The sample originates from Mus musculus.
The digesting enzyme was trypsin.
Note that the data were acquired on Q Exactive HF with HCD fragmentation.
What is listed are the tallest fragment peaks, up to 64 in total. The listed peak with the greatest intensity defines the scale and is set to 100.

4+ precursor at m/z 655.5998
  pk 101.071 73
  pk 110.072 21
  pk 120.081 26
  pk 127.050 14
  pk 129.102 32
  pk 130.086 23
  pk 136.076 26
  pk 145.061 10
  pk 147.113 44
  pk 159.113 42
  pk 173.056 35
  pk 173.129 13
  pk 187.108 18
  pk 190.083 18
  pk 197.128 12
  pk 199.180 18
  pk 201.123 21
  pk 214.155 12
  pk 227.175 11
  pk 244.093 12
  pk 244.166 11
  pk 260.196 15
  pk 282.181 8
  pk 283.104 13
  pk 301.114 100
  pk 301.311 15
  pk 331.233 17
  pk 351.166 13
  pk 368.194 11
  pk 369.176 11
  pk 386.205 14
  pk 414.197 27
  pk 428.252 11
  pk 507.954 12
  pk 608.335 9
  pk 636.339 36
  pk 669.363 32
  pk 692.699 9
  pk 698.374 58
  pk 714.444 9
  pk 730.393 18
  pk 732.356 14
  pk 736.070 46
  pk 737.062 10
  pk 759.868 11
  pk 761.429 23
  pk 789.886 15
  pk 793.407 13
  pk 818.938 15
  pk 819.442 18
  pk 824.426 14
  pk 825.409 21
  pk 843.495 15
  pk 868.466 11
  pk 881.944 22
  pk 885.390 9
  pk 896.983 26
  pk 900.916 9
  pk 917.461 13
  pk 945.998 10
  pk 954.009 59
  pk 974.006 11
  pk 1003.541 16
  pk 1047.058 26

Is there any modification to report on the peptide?
No.

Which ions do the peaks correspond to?
147.113 -> y1 +K, 260.196 -> y2 +L, 331.233 -> y3 +A, 714.444 -> y7, 843.495 -> y8 +E, 761.429 -> y14++, 507.954 -> y14+++, 818.938 -> y15++ +D, 868.466 -> y16++ +V, 896.983 -> y17++ +G, 954.009 -> y18++ +N, 636.339 -> y18+++, 1003.541 -> y19++ +V, 669.363 -> y19+++, 1047.058 -> y20++ +S, 698.374 -> y20+++, 736.070 -> y21+++ +L, 173.056 -> b2 +GD, 301.114 -> b3 +Q, 414.197 -> b4 +I, 129.102 -> y1-H2O, 130.086 -> y1-NH3, 283.104 -> b3-H2O, 145.061 -> a2, 386.205 -> a4, 159.113 -> internal SV-CO, 173.129 -> internal LS-CO, 187.108 -> internal SV, 199.180 -> internal IL-CO, 201.123 -> internal LS, 227.175 -> internal IL, 244.093 -> internal DQ, 101.071 -> imm Q, 110.072 -> imm H, 819.442 -> y15++ iso1

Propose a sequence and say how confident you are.
GDQILSVNGVDLRNASHEQAAIALK (prob. 99%)

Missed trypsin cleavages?
After R13; 1 in total.